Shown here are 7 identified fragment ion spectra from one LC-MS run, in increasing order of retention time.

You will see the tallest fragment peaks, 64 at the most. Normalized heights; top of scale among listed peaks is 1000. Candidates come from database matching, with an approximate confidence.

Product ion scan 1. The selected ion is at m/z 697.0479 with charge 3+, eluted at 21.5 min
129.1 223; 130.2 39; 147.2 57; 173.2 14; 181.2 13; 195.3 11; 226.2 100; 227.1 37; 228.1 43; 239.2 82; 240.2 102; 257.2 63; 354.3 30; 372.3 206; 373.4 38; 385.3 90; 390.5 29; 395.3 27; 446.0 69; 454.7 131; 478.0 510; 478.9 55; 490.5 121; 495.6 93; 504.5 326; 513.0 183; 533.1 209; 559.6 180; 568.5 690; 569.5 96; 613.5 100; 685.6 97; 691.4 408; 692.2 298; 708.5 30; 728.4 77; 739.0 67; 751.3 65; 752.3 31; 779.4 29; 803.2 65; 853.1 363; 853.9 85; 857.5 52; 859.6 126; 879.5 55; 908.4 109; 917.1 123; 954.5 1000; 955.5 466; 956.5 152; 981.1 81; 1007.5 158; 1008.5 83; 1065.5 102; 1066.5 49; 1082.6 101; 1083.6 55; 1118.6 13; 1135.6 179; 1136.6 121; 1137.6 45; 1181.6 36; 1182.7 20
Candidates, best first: {"KQKPPEAEVQPEDGALPKK": "99%"}
Monoisotopic mass: 2088.1215 Da
Matched intensity: 69%
From protein: A-kinase anchor protein 5 (Akap5, D3YVF0)
Matched peaks:
129.1 223 = b2^2 or y1-H2O; 130.2 39 = ?; 147.2 57 = y1; 173.2 14 = ?; 181.2 13 = ?; 195.3 11 = ?; 226.2 100 = ?; 227.1 37 = ?; 228.1 43 = ?; 239.2 82 = b2-H2O; 240.2 102 = b2-NH3; 257.2 63 = ?; 354.3 30 = ?; 372.3 206 = y3; 373.4 38 = y3 M+1; 385.3 90 = b3; 390.5 29 = ?; 395.3 27 = ?; 446.0 69 = ?; 454.7 131 = b8^2 or b12^3; 478.0 510 = y9^2; 478.9 55 = ?; 490.5 121 = ?; 495.6 93 = ?; 504.5 326 = b9^2 or y14^3; 513.0 183 = ?; 533.1 209 = ?; 559.6 180 = ?; 568.5 690 = b10^2; 569.5 96 = ?; 613.5 100 = y6; 685.6 97 = ?; 691.4 408 = ?; 692.2 298 = ?; 708.5 30 = b6; 728.4 77 = y7; 739.0 67 = b13^2; 751.3 65 = ?; 752.3 31 = ?; 779.4 29 = b7; 803.2 65 = b15^2; 853.1 363 = y16^2; 853.9 85 = ?; 857.5 52 = y8; 859.6 126 = b16^2; 879.5 55 = ?; 908.4 109 = b8 or b17^2; 917.1 123 = y17^2; 954.5 1000 = y9; 955.5 466 = y9 M+1; 956.5 152 = ?; 981.1 81 = y18^2; 1007.5 158 = b9; 1008.5 83 = b9 M+1; 1065.5 102 = y10-NH3; 1066.5 49 = y10-NH3 M+1; 1082.6 101 = y10; 1083.6 55 = y10 M+1; 1118.6 13 = ?; 1135.6 179 = b10; 1136.6 121 = b10 M+1; 1137.6 45 = ?; 1181.6 36 = y11; 1182.7 20 = y11 M+1

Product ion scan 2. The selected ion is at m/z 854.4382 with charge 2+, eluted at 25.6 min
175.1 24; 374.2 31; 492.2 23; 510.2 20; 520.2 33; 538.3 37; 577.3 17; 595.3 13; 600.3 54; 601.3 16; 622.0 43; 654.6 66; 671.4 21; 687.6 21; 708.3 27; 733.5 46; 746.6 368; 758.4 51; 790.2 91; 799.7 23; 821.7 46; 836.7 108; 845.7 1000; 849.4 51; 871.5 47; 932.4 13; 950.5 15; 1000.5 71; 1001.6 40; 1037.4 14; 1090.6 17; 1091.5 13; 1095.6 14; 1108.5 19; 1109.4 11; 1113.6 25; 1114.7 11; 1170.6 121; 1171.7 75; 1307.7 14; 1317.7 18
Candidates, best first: {"ESPSHGLELSAPEKAR": "99%"}
Monoisotopic mass: 1706.8588 Da
Matched intensity: 83%
From protein: Long-chain-fatty-acid--CoA ligase ACSBG1 (Acsbg1, Q99PU5)
Matched peaks:
175.1 24 = y1; 374.2 31 = y3; 492.2 23 = ?; 510.2 20 = ?; 520.2 33 = b5-H2O; 538.3 37 = b5; 577.3 17 = b6-H2O; 595.3 13 = b6; 600.3 54 = y5; 601.3 16 = y5 M+1; 622.0 43 = ?; 654.6 66 = y12^2; 671.4 21 = y6; 687.6 21 = ?; 708.3 27 = b7; 733.5 46 = ?; 746.6 368 = y14^2; 758.4 51 = y7; 790.2 91 = y15^2; 799.7 23 = ?; 821.7 46 = ?; 836.7 108 = ?; 845.7 1000 = prec-H2O^2; 849.4 51 = ?; 871.5 47 = y8; 932.4 13 = b9-H2O; 950.5 15 = b9; 1000.5 71 = y9; 1001.6 40 = y9 M+1; 1037.4 14 = ?; 1090.6 17 = b11-H2O; 1091.5 13 = ?; 1095.6 14 = ?; 1108.5 19 = ?; 1109.4 11 = ?; 1113.6 25 = y10; 1114.7 11 = y10 M+1; 1170.6 121 = y11; 1171.7 75 = y11 M+1; 1307.7 14 = ?; 1317.7 18 = ?

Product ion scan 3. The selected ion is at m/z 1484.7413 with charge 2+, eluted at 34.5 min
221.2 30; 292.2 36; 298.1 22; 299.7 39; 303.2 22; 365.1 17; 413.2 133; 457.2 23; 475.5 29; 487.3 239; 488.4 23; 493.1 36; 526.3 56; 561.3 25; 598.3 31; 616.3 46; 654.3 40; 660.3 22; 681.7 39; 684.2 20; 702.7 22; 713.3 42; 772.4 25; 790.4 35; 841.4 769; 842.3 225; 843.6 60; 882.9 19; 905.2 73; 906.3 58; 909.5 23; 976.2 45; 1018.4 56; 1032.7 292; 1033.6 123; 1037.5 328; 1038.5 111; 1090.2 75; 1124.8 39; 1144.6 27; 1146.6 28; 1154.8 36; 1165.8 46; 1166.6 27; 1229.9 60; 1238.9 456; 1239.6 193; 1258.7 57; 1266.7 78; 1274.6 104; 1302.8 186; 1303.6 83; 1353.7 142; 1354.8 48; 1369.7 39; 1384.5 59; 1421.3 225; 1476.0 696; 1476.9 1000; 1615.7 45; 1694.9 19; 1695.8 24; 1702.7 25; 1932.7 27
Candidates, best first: {"NSYGAPAEDIKQNQVSTQPVPQEPSRK": "99%"}
Monoisotopic mass: 2967.4686 Da
Matched intensity: 62%
From protein: Catenin delta-2 (Ctnnd2, O35927)
Matched peaks:
221.2 30 = ?; 292.2 36 = ?; 298.1 22 = ?; 299.7 39 = ?; 303.2 22 = y2; 365.1 17 = b3; 413.2 133 = ?; 457.2 23 = ?; 475.5 29 = ?; 487.3 239 = y4; 488.4 23 = y4 M+1; 493.1 36 = b5; 526.3 56 = ?; 561.3 25 = ?; 598.3 31 = y5-H2O; 616.3 46 = y5; 654.3 40 = ?; 660.3 22 = ?; 681.7 39 = ?; 684.2 20 = ?; 702.7 22 = ?; 713.3 42 = ?; 772.4 25 = b8-H2O; 790.4 35 = b8; 841.4 769 = y7; 842.3 225 = y7 M+1; 843.6 60 = ?; 882.9 19 = ?; 905.2 73 = b9; 906.3 58 = ?; 909.5 23 = ?; 976.2 45 = y17^2; 1018.4 56 = b10; 1032.7 292 = y18^2; 1033.6 123 = ?; 1037.5 328 = y9; 1038.5 111 = y9 M+1; 1090.2 75 = y19^2; 1124.8 39 = ?; 1144.6 27 = ?; 1146.6 28 = b11; 1154.8 36 = y20^2; 1165.8 46 = y10; 1166.6 27 = y10 M+1; 1229.9 60 = ?; 1238.9 456 = y22^2; 1239.6 193 = ?; 1258.7 57 = ?; 1266.7 78 = y11; 1274.6 104 = b12; 1302.8 186 = y24^2; 1303.6 83 = ?; 1353.7 142 = y12; 1354.8 48 = y12 M+1; 1369.7 39 = ?; 1384.5 59 = ?; 1421.3 225 = ?; 1476.0 696 = prec-H2O^2; 1476.9 1000 = ?; 1615.7 45 = b15; 1694.9 19 = y15; 1695.8 24 = y15 M+1; 1702.7 25 = b16; 1932.7 27 = ?

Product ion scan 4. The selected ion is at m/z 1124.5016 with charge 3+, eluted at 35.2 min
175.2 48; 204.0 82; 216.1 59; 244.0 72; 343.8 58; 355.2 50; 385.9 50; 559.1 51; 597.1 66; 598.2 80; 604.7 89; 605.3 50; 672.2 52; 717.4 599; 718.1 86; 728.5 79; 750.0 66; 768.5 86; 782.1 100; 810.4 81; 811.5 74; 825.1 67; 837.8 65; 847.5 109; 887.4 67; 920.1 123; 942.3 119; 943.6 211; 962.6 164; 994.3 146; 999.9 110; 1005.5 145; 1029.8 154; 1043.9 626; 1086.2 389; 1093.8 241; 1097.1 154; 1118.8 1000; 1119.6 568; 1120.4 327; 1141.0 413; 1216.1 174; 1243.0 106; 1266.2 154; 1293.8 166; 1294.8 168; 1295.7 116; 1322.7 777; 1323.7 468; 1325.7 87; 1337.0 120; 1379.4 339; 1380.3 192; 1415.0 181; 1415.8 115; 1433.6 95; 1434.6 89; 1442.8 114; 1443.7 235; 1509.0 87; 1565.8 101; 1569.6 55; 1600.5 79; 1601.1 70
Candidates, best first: {"GWNEGALGGHLSESGVEEEPQHESGQHQTER": "90%"}
Monoisotopic mass: 3370.4835 Da
Matched intensity: 46%
From protein: Raftlin-2 (Rftn2, Q8CHX7)
Matched peaks:
175.2 48 = y1; 204.0 82 = ?; 216.1 59 = a2; 244.0 72 = b2; 343.8 58 = ?; 355.2 50 = ?; 385.9 50 = ?; 559.1 51 = ?; 597.1 66 = b6-H2O; 598.2 80 = b6-NH3; 604.7 89 = y10^2; 605.3 50 = ?; 672.2 52 = ?; 717.4 599 = y12^2; 718.1 86 = ?; 728.5 79 = b7; 750.0 66 = ?; 768.5 86 = ?; 782.1 100 = y13^2; 810.4 81 = ?; 811.5 74 = ?; 825.1 67 = ?; 837.8 65 = ?; 847.5 109 = ?; 887.4 67 = ?; 920.1 123 = y25^3; 942.3 119 = y8; 943.6 211 = y26^3; 962.6 164 = y27^3; 994.3 146 = ?; 999.9 110 = ?; 1005.5 145 = y28^3; 1029.8 154 = ?; 1043.9 626 = y29^3; 1086.2 389 = ?; 1093.8 241 = ?; 1097.1 154 = y19^2; 1118.8 1000 = prec-H2O^3; 1119.6 568 = ?; 1120.4 327 = ?; 1141.0 413 = ?; 1216.1 174 = ?; 1243.0 106 = ?; 1266.2 154 = ?; 1293.8 166 = ?; 1294.8 168 = ?; 1295.7 116 = ?; 1322.7 777 = y24^2; 1323.7 468 = ?; 1325.7 87 = ?; 1337.0 120 = ?; 1379.4 339 = y25^2; 1380.3 192 = ?; 1415.0 181 = y26^2; 1415.8 115 = ?; 1433.6 95 = y12; 1434.6 89 = y12 M+1; 1442.8 114 = ?; 1443.7 235 = ?; 1509.0 87 = ?; 1565.8 101 = ?; 1569.6 55 = ?; 1600.5 79 = ?; 1601.1 70 = ?

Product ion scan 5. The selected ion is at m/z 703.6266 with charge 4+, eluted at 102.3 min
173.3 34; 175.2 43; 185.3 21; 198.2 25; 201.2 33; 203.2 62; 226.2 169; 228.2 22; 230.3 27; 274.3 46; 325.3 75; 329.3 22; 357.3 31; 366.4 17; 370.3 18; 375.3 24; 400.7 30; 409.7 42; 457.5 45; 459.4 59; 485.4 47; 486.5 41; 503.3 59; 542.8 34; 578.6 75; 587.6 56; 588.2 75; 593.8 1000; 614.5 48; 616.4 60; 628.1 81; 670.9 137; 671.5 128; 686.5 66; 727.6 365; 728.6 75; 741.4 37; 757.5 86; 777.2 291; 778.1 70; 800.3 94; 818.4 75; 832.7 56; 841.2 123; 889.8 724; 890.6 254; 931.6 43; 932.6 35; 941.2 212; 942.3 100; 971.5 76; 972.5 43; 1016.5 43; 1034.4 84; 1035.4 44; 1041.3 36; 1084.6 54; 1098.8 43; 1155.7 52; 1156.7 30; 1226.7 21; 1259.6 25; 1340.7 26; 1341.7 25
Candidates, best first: {"MAATQIDSLCPQVINAALTLAARPQSK": "99%"}
Monoisotopic mass: 2810.4783 Da
Matched intensity: 71%
From protein: Catenin alpha-2 (Ctnna2, Q61301)
Matched peaks:
173.3 34 = ?; 175.2 43 = a2; 185.3 21 = ?; 198.2 25 = ?; 201.2 33 = ?; 203.2 62 = b2; 226.2 169 = ?; 228.2 22 = ?; 230.3 27 = y4^2; 274.3 46 = b3; 325.3 75 = ?; 329.3 22 = ?; 357.3 31 = b4-H2O; 366.4 17 = ?; 370.3 18 = ?; 375.3 24 = b4; 400.7 30 = ?; 409.7 42 = ?; 457.5 45 = ?; 459.4 59 = y4; 485.4 47 = ?; 486.5 41 = ?; 503.3 59 = b5; 542.8 34 = y10^2; 578.6 75 = y11^2; 587.6 56 = ?; 588.2 75 = ?; 593.8 1000 = y17^3; 614.5 48 = ?; 616.4 60 = b6; 628.1 81 = y18^3; 670.9 137 = y13^2 or b13-H2O^2; 671.5 128 = ?; 686.5 66 = y6; 727.6 365 = y14^2; 728.6 75 = ?; 741.4 37 = ?; 757.5 86 = y7; 777.2 291 = y15^2; 778.1 70 = ?; 800.3 94 = b8-H2O; 818.4 75 = b8; 832.7 56 = ?; 841.2 123 = y16^2; 889.8 724 = y17^2; 890.6 254 = ?; 931.6 43 = b9; 932.6 35 = ?; 941.2 212 = y18^2; 942.3 100 = ?; 971.5 76 = ?; 972.5 43 = ?; 1016.5 43 = b10-H2O; 1034.4 84 = b10; 1035.4 44 = b10 M+1; 1041.3 36 = y20^2; 1084.6 54 = y10; 1098.8 43 = y21^2; 1155.7 52 = y11; 1156.7 30 = y11 M+1; 1226.7 21 = y12; 1259.6 25 = b12; 1340.7 26 = ?; 1341.7 25 = ?

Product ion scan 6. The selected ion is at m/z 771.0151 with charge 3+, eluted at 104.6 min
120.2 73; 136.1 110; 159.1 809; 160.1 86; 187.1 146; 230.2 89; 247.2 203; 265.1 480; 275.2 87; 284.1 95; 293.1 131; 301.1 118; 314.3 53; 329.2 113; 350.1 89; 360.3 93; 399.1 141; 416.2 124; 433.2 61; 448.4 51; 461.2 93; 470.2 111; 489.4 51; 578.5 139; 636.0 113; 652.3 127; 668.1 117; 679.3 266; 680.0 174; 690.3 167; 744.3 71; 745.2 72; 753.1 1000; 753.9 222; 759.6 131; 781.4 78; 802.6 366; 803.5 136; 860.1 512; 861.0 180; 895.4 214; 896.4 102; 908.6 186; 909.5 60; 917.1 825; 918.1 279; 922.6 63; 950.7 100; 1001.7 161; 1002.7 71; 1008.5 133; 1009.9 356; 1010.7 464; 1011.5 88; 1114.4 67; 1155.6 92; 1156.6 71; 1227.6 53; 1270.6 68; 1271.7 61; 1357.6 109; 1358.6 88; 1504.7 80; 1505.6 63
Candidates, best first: {"EYWNDVFSDFLNEYEKGR": "99%"}
Monoisotopic mass: 2310.0229 Da
Matched intensity: 63%
From protein: Mitochondrial tRNA-specific 2-thiouridylase 1 (Trmu, Q9DAT5)
Matched peaks:
120.2 73 = F immonium; 136.1 110 = Y immonium; 159.1 809 = W immonium; 160.1 86 = ?; 187.1 146 = ?; 230.2 89 = ?; 247.2 203 = ?; 265.1 480 = a2; 275.2 87 = b2-H2O; 284.1 95 = ?; 293.1 131 = b2; 301.1 118 = ?; 314.3 53 = ?; 329.2 113 = ?; 350.1 89 = ?; 360.3 93 = y3; 399.1 141 = ?; 416.2 124 = ?; 433.2 61 = ?; 448.4 51 = y7^2; 461.2 93 = b3-H2O; 470.2 111 = ?; 489.4 51 = y4; 578.5 139 = y9^2; 636.0 113 = y10^2; 652.3 127 = y5; 668.1 117 = ?; 679.3 266 = y11^2; 680.0 174 = ?; 690.3 167 = b5-H2O; 744.3 71 = ?; 745.2 72 = ?; 753.1 1000 = y12^2; 753.9 222 = ?; 759.6 131 = ?; 781.4 78 = y6; 802.6 366 = y13^2; 803.5 136 = ?; 860.1 512 = y14^2; 861.0 180 = ?; 895.4 214 = y7; 896.4 102 = y7 M+1; 908.6 186 = ?; 909.5 60 = ?; 917.1 825 = y15^2; 918.1 279 = ?; 922.6 63 = ?; 950.7 100 = ?; 1001.7 161 = ?; 1002.7 71 = ?; 1008.5 133 = y8; 1009.9 356 = y16^2; 1010.7 464 = ?; 1011.5 88 = ?; 1114.4 67 = ?; 1155.6 92 = y9; 1156.6 71 = y9 M+1; 1227.6 53 = ?; 1270.6 68 = y10; 1271.7 61 = y10 M+1; 1357.6 109 = y11; 1358.6 88 = y11 M+1; 1504.7 80 = y12; 1505.6 63 = y12 M+1

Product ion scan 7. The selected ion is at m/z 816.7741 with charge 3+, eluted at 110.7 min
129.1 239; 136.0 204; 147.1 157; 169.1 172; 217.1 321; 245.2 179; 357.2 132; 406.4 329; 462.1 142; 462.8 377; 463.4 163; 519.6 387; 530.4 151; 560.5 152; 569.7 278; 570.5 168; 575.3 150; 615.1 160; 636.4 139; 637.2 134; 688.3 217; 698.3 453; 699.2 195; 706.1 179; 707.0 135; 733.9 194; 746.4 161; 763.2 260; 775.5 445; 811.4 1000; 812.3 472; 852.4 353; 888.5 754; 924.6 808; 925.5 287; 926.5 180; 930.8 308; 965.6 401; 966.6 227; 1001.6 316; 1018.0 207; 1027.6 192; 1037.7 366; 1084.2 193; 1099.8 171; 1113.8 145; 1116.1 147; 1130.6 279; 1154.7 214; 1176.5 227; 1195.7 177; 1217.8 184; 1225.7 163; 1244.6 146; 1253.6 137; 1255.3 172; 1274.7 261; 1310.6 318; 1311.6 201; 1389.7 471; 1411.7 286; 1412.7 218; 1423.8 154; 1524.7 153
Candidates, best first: {"RMEPIAIIITDTEISEFDVKK": "99%"}
Monoisotopic mass: 2447.2982 Da
Matched intensity: 51%
From protein: A-kinase anchor protein 5 (Akap5, D3YVF0)
Matched peaks:
129.1 239 = a1 or y1-H2O; 136.0 204 = ?; 147.1 157 = y1; 169.1 172 = ?; 217.1 321 = ?; 245.2 179 = y4^2; 357.2 132 = y3-NH3; 406.4 329 = b7^2; 462.1 142 = ?; 462.8 377 = b8^2; 463.4 163 = ?; 519.6 387 = b9^2; 530.4 151 = ?; 560.5 152 = ?; 569.7 278 = b10^2; 570.5 168 = ?; 575.3 150 = ?; 615.1 160 = ?; 636.4 139 = y5; 637.2 134 = ?; 688.3 217 = ?; 698.3 453 = b6; 699.2 195 = b6 M+1; 706.1 179 = ?; 707.0 135 = ?; 733.9 194 = ?; 746.4 161 = ?; 763.2 260 = y13^2; 775.5 445 = ?; 811.4 1000 = b7; 812.3 472 = b7 M+1; 852.4 353 = y7; 888.5 754 = ?; 924.6 808 = b8; 925.5 287 = b8 M+1; 926.5 180 = ?; 930.8 308 = ?; 965.6 401 = y8; 966.6 227 = y8 M+1; 1001.6 316 = ?; 1018.0 207 = ?; 1027.6 192 = ?; 1037.7 366 = b9; 1084.2 193 = ?; 1099.8 171 = ?; 1113.8 145 = ?; 1116.1 147 = ?; 1130.6 279 = ?; 1154.7 214 = ?; 1176.5 227 = ?; 1195.7 177 = y10; 1217.8 184 = ?; 1225.7 163 = ?; 1244.6 146 = ?; 1253.6 137 = b11; 1255.3 172 = ?; 1274.7 261 = ?; 1310.6 318 = y11; 1311.6 201 = y11 M+1; 1389.7 471 = ?; 1411.7 286 = y12; 1412.7 218 = y12 M+1; 1423.8 154 = ?; 1524.7 153 = y13

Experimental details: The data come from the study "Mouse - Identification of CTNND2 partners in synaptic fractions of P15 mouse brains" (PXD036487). Sample species: Mus musculus. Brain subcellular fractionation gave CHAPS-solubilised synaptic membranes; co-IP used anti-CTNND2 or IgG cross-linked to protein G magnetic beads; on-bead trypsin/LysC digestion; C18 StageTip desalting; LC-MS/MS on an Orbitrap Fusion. The sample: strain: Swiss; material: brain synaptic membrane fraction; time: postnatal day 15. The proteins had been digested by trypsin. The instrument was Orbitrap Fusion, and the fragmentation method was HCD. Fragments were measured at unit resolution, so match them within 0.5 m/z.